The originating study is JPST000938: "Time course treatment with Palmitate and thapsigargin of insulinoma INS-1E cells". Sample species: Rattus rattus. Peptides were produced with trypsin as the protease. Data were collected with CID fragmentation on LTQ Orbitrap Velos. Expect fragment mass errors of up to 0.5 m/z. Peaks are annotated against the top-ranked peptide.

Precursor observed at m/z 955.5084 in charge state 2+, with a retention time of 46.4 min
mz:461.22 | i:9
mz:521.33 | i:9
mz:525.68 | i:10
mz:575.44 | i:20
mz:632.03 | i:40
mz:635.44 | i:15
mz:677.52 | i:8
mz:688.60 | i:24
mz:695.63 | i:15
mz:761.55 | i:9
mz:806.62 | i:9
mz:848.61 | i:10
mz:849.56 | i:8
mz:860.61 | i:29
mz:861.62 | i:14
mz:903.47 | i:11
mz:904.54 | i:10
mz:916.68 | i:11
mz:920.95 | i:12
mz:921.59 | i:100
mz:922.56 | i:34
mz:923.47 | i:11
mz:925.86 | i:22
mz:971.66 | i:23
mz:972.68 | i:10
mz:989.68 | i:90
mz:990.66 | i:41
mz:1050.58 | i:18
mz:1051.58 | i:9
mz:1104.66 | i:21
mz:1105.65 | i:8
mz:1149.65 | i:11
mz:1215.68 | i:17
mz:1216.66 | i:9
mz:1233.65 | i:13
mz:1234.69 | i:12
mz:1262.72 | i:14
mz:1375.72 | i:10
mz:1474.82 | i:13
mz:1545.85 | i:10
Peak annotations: [(761.55, "y(7)"), (860.61, "y(8)"), (989.68, "y(9)"), (1104.66, "y(10)"), (1233.65, "y(11)"), (695.63, "y(12)++"), (521.33, "b(2)"), (677.52, "b(3)"), (806.62, "b(4)"), (921.59, "b(5)"), (1050.58, "b(6)"), (1149.65, "b(7)"), (575.44, "b(7)++"), (1262.72, "b(8)"), (632.03, "b(8)++"), (1375.72, "b(9)"), (688.60, "b(9)++"), (1474.82, "b(10)"), (971.66, "y(9)-H2O"), (1215.68, "y(11)-H2O"), (903.47, "b(5)-H2O"), (861.62, "y(8) isotope"), (922.56, "b(5) isotope"), (972.68, "y(9)-H2O isotope"), (990.66, "y(9) isotope"), (1051.58, "b(6) isotope"), (1105.65, "y(10) isotope"), (1234.69, "y(11) isotope")]
Sequences that fit:
  (+304.21)-SEREDEVLLVSSSR (prob. 0.99)
Modifications: an iTRAQ 8-plex tag on the N-terminus
Molecular formula: C72[13C]7H136N23[15N]O30
Calculated mass: 1909.0059 Da
Mass error: -1.9 ppm
Protein match: Diphosphoinositol polyphosphate phosphohydrolase 3-alpha (Nudt11, D3ZYH3)
Position in protein: 27-40
Precursor neutral mass: 1909.002 Da